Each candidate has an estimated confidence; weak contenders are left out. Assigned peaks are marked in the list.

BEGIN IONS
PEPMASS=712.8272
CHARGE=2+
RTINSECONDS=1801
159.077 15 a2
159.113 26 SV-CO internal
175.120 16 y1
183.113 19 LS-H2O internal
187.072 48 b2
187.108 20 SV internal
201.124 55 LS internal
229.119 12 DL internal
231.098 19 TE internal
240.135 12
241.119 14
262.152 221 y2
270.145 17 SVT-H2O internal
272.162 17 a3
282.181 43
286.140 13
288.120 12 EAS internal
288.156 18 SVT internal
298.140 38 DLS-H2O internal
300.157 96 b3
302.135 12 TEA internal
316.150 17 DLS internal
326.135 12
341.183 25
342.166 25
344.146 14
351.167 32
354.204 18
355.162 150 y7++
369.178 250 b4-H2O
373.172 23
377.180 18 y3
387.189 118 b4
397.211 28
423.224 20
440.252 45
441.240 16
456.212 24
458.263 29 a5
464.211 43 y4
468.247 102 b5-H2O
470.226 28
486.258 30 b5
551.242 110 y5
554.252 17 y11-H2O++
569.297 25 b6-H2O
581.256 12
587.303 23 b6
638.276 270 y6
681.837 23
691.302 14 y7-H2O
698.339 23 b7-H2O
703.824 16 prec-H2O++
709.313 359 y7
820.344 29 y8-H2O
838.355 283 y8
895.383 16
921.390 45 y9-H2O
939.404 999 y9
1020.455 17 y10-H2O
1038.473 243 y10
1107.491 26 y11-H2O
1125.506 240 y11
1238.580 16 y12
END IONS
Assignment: ADLSVTEASSSDSR
Confidence in the match: 0.99
Mods: none | Share of listed intensity explained: 90% | Bonds covered: 12 of 13 | Source protein: Zinc finger and BTB domain-containing protein 46 (ZBTB46, Q86UZ6) | Protein positions: 314-327 | Taxon: Homo sapiens | Neutral mass: 1423.640 Da | Residues the ladder does not order: A1-D2

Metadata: The sample was taken from Homo sapiens. For these spectra the fragmentation method was HCD.